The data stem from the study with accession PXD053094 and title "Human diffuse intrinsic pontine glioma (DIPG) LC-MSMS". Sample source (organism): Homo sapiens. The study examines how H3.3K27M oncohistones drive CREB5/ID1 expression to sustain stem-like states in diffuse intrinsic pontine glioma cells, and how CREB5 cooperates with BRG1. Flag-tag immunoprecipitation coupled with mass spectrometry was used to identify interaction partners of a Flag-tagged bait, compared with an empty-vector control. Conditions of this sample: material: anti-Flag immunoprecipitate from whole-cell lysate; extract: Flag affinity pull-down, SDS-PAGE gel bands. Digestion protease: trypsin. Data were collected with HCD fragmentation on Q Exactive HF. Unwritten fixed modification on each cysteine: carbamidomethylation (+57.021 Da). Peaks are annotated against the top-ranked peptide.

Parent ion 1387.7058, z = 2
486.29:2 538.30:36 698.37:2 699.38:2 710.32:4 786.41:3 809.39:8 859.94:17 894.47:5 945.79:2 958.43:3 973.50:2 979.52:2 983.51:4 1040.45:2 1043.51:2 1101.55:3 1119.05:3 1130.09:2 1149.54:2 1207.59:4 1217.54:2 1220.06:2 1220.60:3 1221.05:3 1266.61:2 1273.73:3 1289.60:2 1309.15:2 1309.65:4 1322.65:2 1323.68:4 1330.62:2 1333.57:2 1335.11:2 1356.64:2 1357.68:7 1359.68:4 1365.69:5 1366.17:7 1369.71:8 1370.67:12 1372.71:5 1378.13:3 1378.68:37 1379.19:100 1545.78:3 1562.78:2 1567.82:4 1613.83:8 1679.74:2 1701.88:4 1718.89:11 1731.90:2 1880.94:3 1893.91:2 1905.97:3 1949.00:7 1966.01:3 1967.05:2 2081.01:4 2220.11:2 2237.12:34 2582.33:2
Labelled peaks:
- 538.30: y4
- 894.47: y7
- 1207.59: y10
- 1731.90: y15
- 1966.01: y17
- 983.51: y17^2
- 1101.55: y19^2
- 1130.09: y20^2
- 710.32: b7
- 809.39: b8
- 1043.51: b10
- 1567.82: b15
- 1880.94: b18
- 2237.12: b21
- 1119.05: b21^2
- 1949.00: y17-NH3
- 2220.11: b21-NH3
- 1378.68: precursor-H2O^2
- 1379.19: precursor-NH3^2
Assignment: NNISSGHVPHGPLTRPSEQLDYLSR
Certainty: 0.90
Modifications: none; Mass error: +2.7 ppm; Explained intensity: 61%; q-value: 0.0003; Source protein: Double-stranded RNA-binding protein Staufen homolog 1 (STAU1, O95793); Species: Homo sapiens; Measured neutral mass: 2773.397 Da